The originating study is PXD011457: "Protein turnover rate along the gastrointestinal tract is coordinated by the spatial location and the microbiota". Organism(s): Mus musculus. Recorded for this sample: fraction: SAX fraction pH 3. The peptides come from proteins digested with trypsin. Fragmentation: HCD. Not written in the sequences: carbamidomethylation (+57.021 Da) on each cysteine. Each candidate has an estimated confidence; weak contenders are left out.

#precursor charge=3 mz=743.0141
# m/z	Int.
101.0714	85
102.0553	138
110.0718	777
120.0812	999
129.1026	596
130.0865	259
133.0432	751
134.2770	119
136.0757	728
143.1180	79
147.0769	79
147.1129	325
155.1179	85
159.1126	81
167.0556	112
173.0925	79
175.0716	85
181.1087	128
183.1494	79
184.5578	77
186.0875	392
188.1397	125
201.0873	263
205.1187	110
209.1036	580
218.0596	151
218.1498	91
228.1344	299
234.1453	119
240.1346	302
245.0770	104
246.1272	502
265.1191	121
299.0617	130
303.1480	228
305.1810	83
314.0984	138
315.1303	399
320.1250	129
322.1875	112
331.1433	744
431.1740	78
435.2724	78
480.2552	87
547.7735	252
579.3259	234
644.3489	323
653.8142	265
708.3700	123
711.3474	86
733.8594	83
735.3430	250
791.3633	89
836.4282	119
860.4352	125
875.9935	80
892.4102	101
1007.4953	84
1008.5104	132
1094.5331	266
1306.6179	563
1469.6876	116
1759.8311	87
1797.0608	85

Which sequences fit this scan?
LGCINAEYPDSFGHYREAK 99%

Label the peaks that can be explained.
Imm-F (120.08); Imm-H (110.07); Imm-C(cam) (133.04); b3 (331.14); Imm-Y (136.08); y1-H2O (129.10); y11 (1306.62); internal NAE (315.13); internal NA (186.09); y1 (147.11); internal IN (228.13); y9 (1094.53); y11^2 (653.81); internal AE (201.09); y1-NH3 (130.09); y9^2 (547.77); y12^2 (735.34); a3 (303.15); internal GC (218.06); Imm-E (102.06); y7 (860.44); y12 (1469.69); y15^2 (892.41); y2 (218.15); y13-NH3^2 (791.36); y8 (1007.50); a2 (143.12); internal AE-CO (173.09)

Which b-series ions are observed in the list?
b3.

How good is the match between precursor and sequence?
Calculated m/z 743.0127 implies an error of +1.8 ppm.

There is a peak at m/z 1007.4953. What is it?
You are looking at y8 at m/z 1007.4953, which corresponds to the last 8 residues (FGHYREAK), charge 1+.